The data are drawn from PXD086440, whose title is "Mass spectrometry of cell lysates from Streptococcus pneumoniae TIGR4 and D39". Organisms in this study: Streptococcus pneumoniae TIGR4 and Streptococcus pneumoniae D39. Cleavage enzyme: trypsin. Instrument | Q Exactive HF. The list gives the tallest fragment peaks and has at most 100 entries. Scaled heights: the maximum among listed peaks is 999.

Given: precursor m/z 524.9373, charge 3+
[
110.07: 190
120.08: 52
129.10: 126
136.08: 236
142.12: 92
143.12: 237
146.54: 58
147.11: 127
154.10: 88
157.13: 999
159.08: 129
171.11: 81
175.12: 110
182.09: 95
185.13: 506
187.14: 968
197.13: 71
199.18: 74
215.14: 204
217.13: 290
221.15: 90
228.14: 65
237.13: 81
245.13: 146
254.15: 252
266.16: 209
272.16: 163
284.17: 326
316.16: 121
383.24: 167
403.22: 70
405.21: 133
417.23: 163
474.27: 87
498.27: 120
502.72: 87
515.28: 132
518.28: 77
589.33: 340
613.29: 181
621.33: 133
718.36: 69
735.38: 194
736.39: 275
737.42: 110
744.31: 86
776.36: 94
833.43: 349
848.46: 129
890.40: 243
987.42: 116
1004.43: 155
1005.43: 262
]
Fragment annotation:
mz,ion
147.11,y1 +K
284.17,y2 +H
383.24,y3 +V
498.27,y4 +D
613.29,y5 +D
776.36,y6 +Y
890.40,y8 +GG
1004.43,y9 +N
502.72,y9 2+
185.13,b2 +AL
129.10,y1-H2O
266.16,y2-H2O
987.42,y9-NH3
157.13,a2
254.15,internal-LTG-H2O
272.16,internal-LTG
110.07,H immonium
136.08,Y immonium
First choice: ALLTGLNGGYDDVHK
Match probability: 0.99
Modified residues: none | Elemental formula: C69H109N19O23 | Precursor error: -2.7 ppm | Share of listed intensity explained: 43% | Bond coverage: 9 of 14 | Observed mass: 1571.790 Da